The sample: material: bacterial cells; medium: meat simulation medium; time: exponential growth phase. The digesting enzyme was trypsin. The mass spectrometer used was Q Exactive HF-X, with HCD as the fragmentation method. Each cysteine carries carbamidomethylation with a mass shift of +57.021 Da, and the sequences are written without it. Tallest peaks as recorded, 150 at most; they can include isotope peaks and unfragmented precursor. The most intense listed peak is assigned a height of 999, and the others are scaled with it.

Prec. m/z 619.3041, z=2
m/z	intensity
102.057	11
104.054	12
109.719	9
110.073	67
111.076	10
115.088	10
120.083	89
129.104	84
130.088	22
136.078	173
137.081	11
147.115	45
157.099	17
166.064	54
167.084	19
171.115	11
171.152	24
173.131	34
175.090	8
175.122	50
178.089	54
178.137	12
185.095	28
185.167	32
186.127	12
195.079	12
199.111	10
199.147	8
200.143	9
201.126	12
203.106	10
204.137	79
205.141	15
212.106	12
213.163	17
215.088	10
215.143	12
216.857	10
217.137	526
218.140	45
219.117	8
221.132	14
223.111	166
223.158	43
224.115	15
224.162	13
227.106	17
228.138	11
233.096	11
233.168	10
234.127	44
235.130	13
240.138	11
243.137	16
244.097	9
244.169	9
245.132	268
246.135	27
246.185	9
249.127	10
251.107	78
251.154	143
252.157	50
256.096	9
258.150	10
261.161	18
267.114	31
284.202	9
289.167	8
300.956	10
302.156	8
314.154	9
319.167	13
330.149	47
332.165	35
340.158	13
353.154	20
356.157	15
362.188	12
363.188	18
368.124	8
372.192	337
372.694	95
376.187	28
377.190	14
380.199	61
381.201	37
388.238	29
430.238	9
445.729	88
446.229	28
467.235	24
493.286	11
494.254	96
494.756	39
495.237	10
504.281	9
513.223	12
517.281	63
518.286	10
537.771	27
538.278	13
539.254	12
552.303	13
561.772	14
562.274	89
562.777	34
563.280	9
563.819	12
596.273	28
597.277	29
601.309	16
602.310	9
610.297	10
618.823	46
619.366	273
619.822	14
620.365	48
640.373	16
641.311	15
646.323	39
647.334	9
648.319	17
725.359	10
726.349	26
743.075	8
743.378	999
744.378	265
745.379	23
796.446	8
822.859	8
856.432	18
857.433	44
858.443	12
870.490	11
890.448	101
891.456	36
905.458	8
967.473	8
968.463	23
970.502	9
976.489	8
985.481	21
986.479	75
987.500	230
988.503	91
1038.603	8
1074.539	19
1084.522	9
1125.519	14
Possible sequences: {"YSPFPEEVNR": 0.99}
Mods: none; Chemical formula: C56H80N14O18; Calculated monoisotopic mass: 1236.5775 Da; Mass error: +13.0 ppm; Intensity explained: 64%; Observed mass: 1236.594 Da; Residues whose order the peaks leave open: none
Peak assignments:
102.057	imm. E
120.083	imm. F
136.078	imm. Y
137.081	imm. Y iso1
157.099	int. SP-CO
167.084	int. SP-H2O
175.122	y1
185.095	int. SP
199.111	int. PE-CO
217.137	int. PF-CO
218.140	int. PF-CO iso1
223.111	a2
224.115	a2 iso1
227.106	int. PE
233.096	b2-H2O
245.132	int. PF
246.135	int. PF iso1
251.107	b2
289.167	y2
314.154	int. SPF-H2O
330.149	b3-H2O
332.165	int. SPF
363.188	y6-H2O^2
372.192	y6^2
372.694	y6^2 iso1
388.238	y3
445.729	y7^2
446.229	y7^2 iso1
467.235	a4
494.254	y8^2
494.756	y8^2 iso1
495.237	b4
517.281	y4
518.286	y4 iso1
537.771	y9^2
610.297	parent-H2O^2
646.323	y5
725.359	y6-H2O
726.349	y6-NH3
743.378	y6
744.378	y6 iso1
745.379	y6 iso2
890.448	y7
891.456	y7 iso1
987.500	y8
988.503	y8 iso1
1074.539	y9